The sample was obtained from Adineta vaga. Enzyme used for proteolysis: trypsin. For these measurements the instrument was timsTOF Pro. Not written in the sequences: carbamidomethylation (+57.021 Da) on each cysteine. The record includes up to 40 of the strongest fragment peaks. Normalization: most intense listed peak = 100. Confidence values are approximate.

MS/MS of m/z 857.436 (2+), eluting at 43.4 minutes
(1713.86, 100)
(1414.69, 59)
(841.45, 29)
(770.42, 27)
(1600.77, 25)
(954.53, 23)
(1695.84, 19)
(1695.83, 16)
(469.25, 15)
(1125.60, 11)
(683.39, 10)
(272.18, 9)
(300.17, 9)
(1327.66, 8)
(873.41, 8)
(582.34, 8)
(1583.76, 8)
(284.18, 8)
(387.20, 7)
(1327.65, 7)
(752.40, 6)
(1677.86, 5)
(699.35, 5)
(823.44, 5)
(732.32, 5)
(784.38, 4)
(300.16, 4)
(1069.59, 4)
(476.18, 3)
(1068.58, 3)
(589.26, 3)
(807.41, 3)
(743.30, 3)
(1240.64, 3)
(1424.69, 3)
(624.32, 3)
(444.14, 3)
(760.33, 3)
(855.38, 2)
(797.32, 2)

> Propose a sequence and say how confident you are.
IWSSDGNLASTLGQHK
Reliability: very strong

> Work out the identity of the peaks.
a2 272.18
y2 284.18
b2 300.17
b3 387.20
y4 469.25
internal WSSD 476.18
y5 582.34
b5 589.26
y6 683.39
b7-NH3 743.30
y7-H2O 752.40
b7 760.33
y7 770.42
b15 2+ 784.38
y8-H2O 823.44
y8 841.45
b8 873.41
y9 954.53
y10 1068.58
y10 iso1 1069.59
y11 1125.60
y12 1240.64
y13 1327.66
y14 1414.69
y15-NH3 1583.76
y15 1600.77
precursor 1713.86